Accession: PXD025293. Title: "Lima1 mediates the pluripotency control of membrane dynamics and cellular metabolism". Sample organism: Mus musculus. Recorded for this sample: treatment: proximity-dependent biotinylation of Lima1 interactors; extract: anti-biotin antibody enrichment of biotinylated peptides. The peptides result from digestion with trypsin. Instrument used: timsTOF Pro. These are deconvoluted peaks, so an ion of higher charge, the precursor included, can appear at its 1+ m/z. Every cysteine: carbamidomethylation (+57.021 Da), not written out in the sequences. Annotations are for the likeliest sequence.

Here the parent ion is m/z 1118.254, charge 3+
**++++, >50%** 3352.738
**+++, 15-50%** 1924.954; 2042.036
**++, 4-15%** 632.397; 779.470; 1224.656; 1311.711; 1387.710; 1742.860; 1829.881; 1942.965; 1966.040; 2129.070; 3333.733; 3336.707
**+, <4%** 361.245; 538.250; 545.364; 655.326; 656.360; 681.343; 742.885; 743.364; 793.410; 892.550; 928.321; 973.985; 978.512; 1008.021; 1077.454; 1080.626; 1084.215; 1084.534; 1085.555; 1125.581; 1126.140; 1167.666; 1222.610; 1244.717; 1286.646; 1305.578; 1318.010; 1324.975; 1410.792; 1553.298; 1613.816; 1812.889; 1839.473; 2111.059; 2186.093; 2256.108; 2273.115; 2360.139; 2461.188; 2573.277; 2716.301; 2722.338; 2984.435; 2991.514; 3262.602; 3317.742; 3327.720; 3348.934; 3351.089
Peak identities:
m/z 361.245: y3 +LTK
m/z 545.364: y5 +AL
m/z 632.397: y6 +S
m/z 779.470: y7 +F
m/z 892.550: y8 +L
m/z 1080.626: y10 +ST
m/z 1167.666: y11 +S
m/z 1311.711: y13 +SG
m/z 656.360: y13++
m/z 1410.792: y14 +V
m/z 1966.040: y19
m/z 681.343: b5
m/z 978.512: b8 +PSL
m/z 1125.581: b9 +F
m/z 1224.656: b10 +V
m/z 1387.710: b11 +Y
m/z 742.885: b12++ +P
m/z 1613.816: b13 +E
m/z 1742.860: b14 +E
m/z 1829.881: b15 +S
m/z 1942.965: b16 +L
m/z 2042.036: b17 +V
m/z 2129.070: b18 +S
m/z 2186.093: b19 +G
m/z 2273.115: b20 +S
m/z 2360.139: b21 +S
m/z 2461.188: b22 +T
m/z 1553.298: b28++
m/z 1924.954: b16-H2O
m/z 2111.059: b18-H2O
m/z 1084.534: b19-H2O++
m/z 2256.108: b20-NH3
m/z 3352.738: precursor
m/z 655.326: internal PEESLV
Ranking: {"[-17.0265]-QHYLRPSLFVYPEESLVSGSSTLFSALLTK": "99%"}
Modified residues: cyclisation to pyroglutamate on the N-terminus; Calculated monoisotopic mass: 3351.7391 Da; Explained intensity: 81%; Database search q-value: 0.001; Observed mass: 3351.740 Da; Order not shown by the fragments: Q1-R5, P6-L8, A26-L27, T29-K30